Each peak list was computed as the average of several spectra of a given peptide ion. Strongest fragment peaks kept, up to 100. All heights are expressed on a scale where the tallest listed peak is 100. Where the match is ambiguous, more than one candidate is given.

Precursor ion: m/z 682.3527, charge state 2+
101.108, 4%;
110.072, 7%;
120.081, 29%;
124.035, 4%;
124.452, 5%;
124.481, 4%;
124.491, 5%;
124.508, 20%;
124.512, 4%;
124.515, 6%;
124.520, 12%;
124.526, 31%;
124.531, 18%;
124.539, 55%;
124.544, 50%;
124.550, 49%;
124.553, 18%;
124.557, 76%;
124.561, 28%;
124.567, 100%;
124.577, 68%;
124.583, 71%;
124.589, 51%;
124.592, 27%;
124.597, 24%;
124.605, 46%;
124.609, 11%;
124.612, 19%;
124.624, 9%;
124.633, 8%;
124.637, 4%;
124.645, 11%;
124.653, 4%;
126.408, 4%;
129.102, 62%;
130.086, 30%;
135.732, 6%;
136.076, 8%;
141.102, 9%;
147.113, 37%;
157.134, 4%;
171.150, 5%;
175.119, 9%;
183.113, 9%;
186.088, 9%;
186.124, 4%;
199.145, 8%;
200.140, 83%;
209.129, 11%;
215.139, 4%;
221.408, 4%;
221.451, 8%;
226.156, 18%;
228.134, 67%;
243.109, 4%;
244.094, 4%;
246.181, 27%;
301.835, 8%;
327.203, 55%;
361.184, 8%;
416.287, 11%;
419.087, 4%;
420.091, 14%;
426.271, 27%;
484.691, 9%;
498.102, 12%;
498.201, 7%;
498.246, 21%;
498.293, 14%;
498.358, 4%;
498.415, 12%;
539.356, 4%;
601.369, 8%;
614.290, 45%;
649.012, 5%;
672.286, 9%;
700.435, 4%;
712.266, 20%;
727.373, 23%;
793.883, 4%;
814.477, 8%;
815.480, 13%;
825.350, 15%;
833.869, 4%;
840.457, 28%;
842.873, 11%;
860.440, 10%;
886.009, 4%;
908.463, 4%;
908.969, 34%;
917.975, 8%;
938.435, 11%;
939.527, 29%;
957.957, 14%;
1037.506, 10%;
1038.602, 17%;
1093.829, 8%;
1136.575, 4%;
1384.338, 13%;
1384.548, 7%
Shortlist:
1) NIVVILPSS[Phospho]GER, 0.50
2) NIVVILPS[Phospho]SGER, 0.45
Positional isomers that this scan does not fully resolve.
Species: Escherichia coli
Fragment matches for the first candidate:
  175.119 y1
  361.184 y3
  712.266 y6
  825.350 y7
  938.435 y8
  1037.506 y9
  1136.575 y10
  228.134 b2
  327.203 b3
  426.271 b4
  539.356 b5
  614.290 y6-H3PO4
  727.373 y7-H3PO4
  840.457 y8-H3PO4
  939.527 y9-H3PO4
  1038.602 y10-H3PO4
  200.140 a2

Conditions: The sample analysed here came from Escherichia coli. Ions fragmented via HCD.